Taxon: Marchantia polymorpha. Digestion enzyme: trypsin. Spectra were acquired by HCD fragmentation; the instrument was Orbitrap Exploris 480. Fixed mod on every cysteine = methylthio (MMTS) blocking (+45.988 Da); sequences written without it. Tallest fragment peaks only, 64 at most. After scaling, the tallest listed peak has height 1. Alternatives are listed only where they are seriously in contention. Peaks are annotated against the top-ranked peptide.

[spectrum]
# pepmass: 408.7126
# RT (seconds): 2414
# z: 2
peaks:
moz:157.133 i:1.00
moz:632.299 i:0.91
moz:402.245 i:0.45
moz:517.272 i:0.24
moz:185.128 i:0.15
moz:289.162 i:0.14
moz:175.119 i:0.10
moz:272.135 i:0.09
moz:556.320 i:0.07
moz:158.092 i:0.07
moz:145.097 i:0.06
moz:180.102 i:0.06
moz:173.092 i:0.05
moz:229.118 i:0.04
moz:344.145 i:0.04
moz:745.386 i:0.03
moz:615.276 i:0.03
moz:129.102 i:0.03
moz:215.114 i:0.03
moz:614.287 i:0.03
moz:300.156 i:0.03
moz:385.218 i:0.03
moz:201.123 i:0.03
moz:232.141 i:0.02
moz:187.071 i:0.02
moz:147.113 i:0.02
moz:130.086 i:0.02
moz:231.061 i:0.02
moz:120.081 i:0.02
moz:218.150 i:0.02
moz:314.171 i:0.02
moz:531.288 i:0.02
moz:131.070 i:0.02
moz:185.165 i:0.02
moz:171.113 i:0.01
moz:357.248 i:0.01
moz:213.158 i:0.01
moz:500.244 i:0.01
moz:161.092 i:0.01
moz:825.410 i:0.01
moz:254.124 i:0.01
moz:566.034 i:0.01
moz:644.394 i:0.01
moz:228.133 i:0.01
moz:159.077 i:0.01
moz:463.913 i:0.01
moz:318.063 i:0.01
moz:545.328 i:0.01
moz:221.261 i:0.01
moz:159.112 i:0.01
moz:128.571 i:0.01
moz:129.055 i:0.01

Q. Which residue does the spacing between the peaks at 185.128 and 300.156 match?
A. Difference 115.028, in line with aspartate (D) (residue mass 115.027).

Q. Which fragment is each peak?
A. 175.12 is y1 +R, 232.14 is y2 +G, 289.16 is y3 +G, 402.25 is y4 +L, 517.27 is y5 +D, 632.30 is y6 +D, 745.39 is y7 +I, 185.13 is b2 +AI, 300.16 is b3 +D, 158.09 is y1-NH3, 215.11 is y2-NH3, 272.14 is y3-NH3, 385.22 is y4-NH3, 500.24 is y5-NH3, 614.29 is y6-H2O, 615.28 is y6-NH3, 157.13 is a2, 171.11 is internal LG, 201.12 is internal ID-CO, 228.13 is internal LGG, 229.12 is internal ID, 231.06 is internal DD, 344.15 is internal IDD

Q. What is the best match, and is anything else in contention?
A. AIDDLGGR
Conf.: confident

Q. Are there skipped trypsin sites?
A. No, none.

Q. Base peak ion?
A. m/z 157.133 is identified as a2, representing the first 2 residues (AI), charge 1+, minus CO.

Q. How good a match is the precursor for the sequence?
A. Error -3.8 ppm vs. calculated m/z 408.7141.